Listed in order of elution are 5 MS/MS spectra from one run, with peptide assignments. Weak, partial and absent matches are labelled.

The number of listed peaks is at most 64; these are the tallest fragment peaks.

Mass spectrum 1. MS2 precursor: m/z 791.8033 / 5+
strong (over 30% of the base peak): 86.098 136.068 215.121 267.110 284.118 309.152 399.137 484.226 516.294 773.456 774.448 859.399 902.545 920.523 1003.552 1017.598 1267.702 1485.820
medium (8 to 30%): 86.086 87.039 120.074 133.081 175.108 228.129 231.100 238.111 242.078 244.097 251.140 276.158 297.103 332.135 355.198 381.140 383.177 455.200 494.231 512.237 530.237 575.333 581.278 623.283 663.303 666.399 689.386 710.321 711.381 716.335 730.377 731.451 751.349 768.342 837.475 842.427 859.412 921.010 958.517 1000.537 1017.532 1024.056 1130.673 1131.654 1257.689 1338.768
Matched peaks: 902.545 [y8], 1130.673 [y10 +LD], 1267.702 [y11 +H], 1338.768 [y12 +A], 1485.820 [y13 +F], 920.523 [y17^2+], 859.412 [b9], 1000.537 [y9-NH3], 242.078 [b3-H2O], 86.098 [immonium L/I]
Possible identities:
- N[Deamidated]GSITSVQAVYVPADDLTDPAPASVFAHLDATTVLNRK	about even

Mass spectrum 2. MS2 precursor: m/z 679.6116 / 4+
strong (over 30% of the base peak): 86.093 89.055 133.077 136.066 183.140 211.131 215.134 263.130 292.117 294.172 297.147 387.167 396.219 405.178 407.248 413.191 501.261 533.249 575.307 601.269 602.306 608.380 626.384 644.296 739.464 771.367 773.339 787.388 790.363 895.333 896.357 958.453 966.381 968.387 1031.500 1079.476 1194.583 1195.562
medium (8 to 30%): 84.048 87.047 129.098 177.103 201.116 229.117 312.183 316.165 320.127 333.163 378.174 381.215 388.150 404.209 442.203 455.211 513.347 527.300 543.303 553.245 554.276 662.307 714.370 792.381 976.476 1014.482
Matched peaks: 404.209 [y3 +QEK], 533.249 [y4 +E], 662.307 [y5 +E], 790.363 [y6 +Q], 1031.500 [y8 +QI], 1194.583 [y9 +Y], 626.384 [b7], 739.464 [b8 +L], 644.296 [y5-H2O], 773.339 [y6-NH3], 387.167 [y6-NH3^2+], 1014.482 [y8-NH3], 608.380 [b7-H2O]
Possible identities:
- VVGGISLLVN[Deamidated]GSPITLYQIQEEQEK	more likely than not
- VVGGISLLVNGSPITLYQIQEEQEK as its M+1 isotope	less likely

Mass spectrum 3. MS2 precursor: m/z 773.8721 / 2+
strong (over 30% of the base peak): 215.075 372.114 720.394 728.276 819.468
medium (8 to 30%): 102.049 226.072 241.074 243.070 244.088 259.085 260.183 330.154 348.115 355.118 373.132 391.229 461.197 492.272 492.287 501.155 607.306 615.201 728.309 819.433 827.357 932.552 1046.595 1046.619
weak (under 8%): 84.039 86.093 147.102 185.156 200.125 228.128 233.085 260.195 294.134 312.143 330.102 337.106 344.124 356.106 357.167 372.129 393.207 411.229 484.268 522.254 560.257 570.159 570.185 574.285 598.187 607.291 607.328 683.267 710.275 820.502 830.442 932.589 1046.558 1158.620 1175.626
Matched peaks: 260.195 [y2 +LK], 492.287 [y4 +TM], 607.306 [y5 +D], 720.394 [y6 +L], 819.468 [y7 +V], 932.552 [y8 +I], 1046.595 [y9 +N], 1175.626 [y10 +E], 372.129 [b3 +C[Pyro-carbamidomethyl]VE], 501.155 [b4 +E], 615.201 [b5 +N], 827.357 [b7 +IV], 1158.620 [y10-NH3], 598.187 [b5-NH3], 710.275 [b6-H2O], 344.124 [a3], 373.132 [int. EEN]
Possible identities:
- C[Pyro-carbamidomethyl]VEENIVLDTMLK	more likely than not

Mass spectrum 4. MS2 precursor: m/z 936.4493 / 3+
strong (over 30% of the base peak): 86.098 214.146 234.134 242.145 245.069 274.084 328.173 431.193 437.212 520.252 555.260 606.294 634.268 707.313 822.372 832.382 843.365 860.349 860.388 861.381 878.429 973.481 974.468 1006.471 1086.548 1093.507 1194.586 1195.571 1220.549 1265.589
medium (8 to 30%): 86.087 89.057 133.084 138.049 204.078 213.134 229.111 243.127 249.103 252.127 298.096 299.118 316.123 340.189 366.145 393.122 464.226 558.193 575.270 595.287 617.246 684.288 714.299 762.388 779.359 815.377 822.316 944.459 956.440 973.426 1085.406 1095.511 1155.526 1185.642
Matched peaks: 464.226 [y4], 707.313 [y6 +NE], 1006.471 [y9 +ALD], 1093.507 [y10 +S], 1265.589 [y12 +AT], 242.145 [b2 +[Carbamidomethyl]-AL], 860.388 [b7], 973.481 [b8 +I], 1086.548 [b9 +L], 575.270 [y5-H2O], 617.246 [b5-NH3], 714.299 [b6-NH3], 843.365 [b7-NH3], 956.440 [b8-NH3], 832.382 [a7], 340.189 [int. PEI], 86.098 [immonium L/I]
Possible identities:
- [Carbamidomethyl]-ALYDNPEILVLDEATSALDNETESK	less likely

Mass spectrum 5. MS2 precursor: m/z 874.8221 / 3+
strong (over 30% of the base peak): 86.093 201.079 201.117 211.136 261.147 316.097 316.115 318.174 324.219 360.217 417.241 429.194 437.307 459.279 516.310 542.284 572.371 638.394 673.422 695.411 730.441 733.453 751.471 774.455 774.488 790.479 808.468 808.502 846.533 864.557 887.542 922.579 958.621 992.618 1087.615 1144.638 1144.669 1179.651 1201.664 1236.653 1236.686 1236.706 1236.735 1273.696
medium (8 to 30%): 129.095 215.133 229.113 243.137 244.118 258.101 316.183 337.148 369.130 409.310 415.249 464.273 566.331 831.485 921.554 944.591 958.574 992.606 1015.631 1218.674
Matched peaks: none
Possible identities: unknown

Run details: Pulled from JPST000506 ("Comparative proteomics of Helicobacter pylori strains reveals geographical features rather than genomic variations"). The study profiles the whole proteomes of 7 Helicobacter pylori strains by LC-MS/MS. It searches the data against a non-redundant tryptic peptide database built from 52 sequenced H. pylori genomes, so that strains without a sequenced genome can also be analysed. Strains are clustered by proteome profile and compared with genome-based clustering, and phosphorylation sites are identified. Cleavage enzyme: trypsin.